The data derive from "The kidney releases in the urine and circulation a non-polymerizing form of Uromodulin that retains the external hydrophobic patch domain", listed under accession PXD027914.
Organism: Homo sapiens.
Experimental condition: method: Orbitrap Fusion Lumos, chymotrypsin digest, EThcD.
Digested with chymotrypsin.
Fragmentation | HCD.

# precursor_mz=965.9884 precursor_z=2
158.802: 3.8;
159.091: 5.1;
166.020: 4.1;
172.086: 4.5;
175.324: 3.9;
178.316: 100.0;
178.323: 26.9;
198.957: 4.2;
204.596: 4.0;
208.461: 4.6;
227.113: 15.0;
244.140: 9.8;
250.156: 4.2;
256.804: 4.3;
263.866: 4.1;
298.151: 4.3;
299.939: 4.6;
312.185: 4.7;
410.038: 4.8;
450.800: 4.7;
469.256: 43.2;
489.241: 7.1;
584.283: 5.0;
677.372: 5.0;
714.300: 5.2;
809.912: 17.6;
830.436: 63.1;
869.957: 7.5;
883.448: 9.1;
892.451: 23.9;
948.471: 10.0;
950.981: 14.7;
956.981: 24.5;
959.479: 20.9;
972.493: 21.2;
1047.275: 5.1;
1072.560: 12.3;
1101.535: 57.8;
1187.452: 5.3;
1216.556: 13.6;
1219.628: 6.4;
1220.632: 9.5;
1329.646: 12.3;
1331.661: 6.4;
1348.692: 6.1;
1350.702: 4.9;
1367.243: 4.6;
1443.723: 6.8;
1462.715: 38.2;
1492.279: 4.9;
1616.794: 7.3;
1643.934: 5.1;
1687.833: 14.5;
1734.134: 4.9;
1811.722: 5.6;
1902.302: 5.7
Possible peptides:
1. SRASSIIDELFQDRFF 99%
Theoretical neutral mass: 1929.9585 Da
Error: +2.0 ppm
Bond coverage: 13 of 15
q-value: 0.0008
Taxon: Homo sapiens
Measured neutral mass: 1929.962 Da
Identified fragments: 469.256 -> y3 +RFF, 584.283 -> y4 +D, 972.493 -> y7 +LFQ, 1101.535 -> y8 +E, 1216.556 -> y9 +D, 1329.646 -> y10 +I, 1616.794 -> y13 +SSI, 1687.833 -> y14 +A, 244.140 -> b2 +SR, 489.241 -> b5 +ASS, 830.436 -> b8 +IID, 959.479 -> b9 +E, 1072.560 -> b10 +L, 1219.628 -> b11 +F, 1462.715 -> b13 +QD, 809.912 -> b14^2 +R, 883.448 -> b15^2 +F, 227.113 -> b2-NH3, 298.151 -> b3-NH3, 956.981 -> prec-H2O^2, 1220.632 -> b11 iso1